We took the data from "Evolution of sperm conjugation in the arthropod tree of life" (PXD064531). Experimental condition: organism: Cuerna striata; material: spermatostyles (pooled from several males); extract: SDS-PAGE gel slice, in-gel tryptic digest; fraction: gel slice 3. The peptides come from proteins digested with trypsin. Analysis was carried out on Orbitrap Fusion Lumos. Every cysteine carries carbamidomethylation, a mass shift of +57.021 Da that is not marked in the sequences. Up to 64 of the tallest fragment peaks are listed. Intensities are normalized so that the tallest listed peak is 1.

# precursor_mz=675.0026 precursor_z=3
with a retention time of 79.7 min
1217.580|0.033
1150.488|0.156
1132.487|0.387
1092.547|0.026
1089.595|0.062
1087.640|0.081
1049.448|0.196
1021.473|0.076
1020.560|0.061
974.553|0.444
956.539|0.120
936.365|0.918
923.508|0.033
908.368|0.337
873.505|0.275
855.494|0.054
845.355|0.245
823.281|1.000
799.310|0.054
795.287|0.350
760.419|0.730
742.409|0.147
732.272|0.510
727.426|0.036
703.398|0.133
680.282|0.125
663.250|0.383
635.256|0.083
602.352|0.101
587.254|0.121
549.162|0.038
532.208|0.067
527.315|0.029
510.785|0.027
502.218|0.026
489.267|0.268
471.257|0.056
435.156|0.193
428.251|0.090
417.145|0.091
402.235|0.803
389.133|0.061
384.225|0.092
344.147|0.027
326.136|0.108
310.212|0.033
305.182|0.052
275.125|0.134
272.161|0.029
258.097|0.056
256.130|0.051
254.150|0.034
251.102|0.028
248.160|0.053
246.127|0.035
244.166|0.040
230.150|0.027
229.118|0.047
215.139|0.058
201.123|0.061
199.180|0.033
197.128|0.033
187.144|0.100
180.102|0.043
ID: HHCPMCLITLGTLSPGTK 0.99
Modified residues: only the fixed ones
Monoisotopic mass: 2021.9849 Da
Precursor error: +0.5 ppm
Intensity explained: 81%
Cleavages seen: 15 of 17
Measured neutral mass: 2021.986 Da
Peak assignments: 823.281 is b6, 936.365 is b7, 402.235 is y4, 760.419 is y8, 974.553 is y10, 1132.487 is b9-H2O, 663.250 is b5, 795.287 is a6, 908.368 is a7, 873.505 is y9, 489.267 is y5, 1049.448 is b8, 435.156 is b3, 1150.488 is b9, 742.409 is y8-H2O, 275.125 is b2, 703.398 is y7, 956.539 is y10-H2O, 602.352 is y6, 187.144 is internal IT-CO, 384.225 is y4-H2O, 417.145 is b3-H2O, 428.251 is y9-H2O^2+, 635.256 is a5, 1087.640 is y11, 532.208 is b4, 389.133 is internal CPM, 201.123 is internal LS, 215.139 is internal IT, 471.257 is y5-H2O, 855.494 is y9-H2O, 248.160 is y2, 305.182 is y3, 256.130 is internal PGT, 549.162 is internal CPMC, 254.150 is internal TLG-H2O, 197.128 is internal IT-H2O, 272.161 is internal TLG, 230.150 is y2-H2O, 502.218 is internal PMCL